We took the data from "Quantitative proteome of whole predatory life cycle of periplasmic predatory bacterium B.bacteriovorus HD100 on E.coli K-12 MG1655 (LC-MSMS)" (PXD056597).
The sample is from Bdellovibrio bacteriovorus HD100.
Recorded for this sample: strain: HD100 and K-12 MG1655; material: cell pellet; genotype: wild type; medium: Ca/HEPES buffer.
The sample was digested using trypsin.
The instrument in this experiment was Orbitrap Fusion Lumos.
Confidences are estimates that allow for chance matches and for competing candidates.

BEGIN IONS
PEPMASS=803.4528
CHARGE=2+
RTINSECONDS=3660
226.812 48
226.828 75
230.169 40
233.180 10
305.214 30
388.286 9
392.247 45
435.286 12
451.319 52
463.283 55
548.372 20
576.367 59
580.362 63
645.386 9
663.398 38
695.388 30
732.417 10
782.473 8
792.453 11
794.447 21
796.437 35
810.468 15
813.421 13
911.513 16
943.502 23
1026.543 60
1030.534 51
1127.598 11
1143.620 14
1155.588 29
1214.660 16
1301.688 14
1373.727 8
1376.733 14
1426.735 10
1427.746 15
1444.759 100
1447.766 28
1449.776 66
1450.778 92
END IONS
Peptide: [TMTpro]-SAISFTDEK[TMTpro] - secure
PTMs: a TMTpro tag on the N-terminus and a TMTpro tag on K9
Error: +0.2 ppm
Matched intensity: 56%
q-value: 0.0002
Source protein: Acriflavin resistance protein (acrF, Q6MPG6)
Organism: Bdellovibrio bacteriovorus
Measured neutral mass: 1604.891 Da
Residues the ladder does not order: none
Fragment assignments: intact tag 305.214; b1 392.247; a2 435.286; y1 451.319; b2 463.283; a3 548.372; b3 576.367; y2 580.362; b4-H2O 645.386; b4 663.398; y3 695.388; a5 782.473; b5-H2O 792.453; precursor-H2O^2 794.447; y4 796.437; b5 810.468; b6 911.513; y5 943.502; b7 1026.543; y6 1030.534; y7 1143.620; b8 1155.588; y8 1214.660